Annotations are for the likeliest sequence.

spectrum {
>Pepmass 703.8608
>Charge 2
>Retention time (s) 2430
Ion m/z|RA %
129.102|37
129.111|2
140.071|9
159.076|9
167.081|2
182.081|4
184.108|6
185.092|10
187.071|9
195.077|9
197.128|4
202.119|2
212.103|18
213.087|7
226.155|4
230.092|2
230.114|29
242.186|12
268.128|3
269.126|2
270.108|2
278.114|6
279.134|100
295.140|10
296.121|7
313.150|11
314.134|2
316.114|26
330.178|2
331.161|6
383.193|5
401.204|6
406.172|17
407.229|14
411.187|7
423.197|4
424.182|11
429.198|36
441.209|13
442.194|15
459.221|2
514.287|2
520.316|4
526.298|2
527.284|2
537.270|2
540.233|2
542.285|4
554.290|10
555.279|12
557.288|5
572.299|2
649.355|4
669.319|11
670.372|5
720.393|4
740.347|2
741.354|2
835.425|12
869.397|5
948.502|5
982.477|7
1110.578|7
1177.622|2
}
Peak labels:
ion	m/z
int(N(deam)A-CO)	159.076
y1+	182.081
int(N(deam)A)	187.071
a2+	202.119
b2-H2O+	212.103
b2-NH3+	213.087
int(KP)	226.155
b2+	230.114
int(LK)	242.186
y2+	279.134
b3-H2O+	313.150
b3-NH3+	314.134
int(N(deam)AE)	316.114
b3+	331.161
y3+	407.229
int(IN(deam)AE)	429.198
b4-H2O+	441.209
b4-NH3+	442.194
b4+	459.221
y4+	520.316
b5-H2O+	554.290
b5-NH3+	555.279
b5+	572.299
y5+	649.355
b6-H2O+	669.319
y6+	720.393
y7+	835.425
b8-H2O+	869.397
y8+	948.502
b9-H2O+	982.477
b10-H2O+	1110.578
Sequence: QTTQIN(deam)AELKPY
ID confidence: 0.99
Error: -1.3 ppm | Intensity explained: 67% | Cleavages seen: 10 of 11 | Taxon: Homo sapiens | Observed mass: 1405.707 Da

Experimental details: Sample species: Homo sapiens. These are HCD spectra.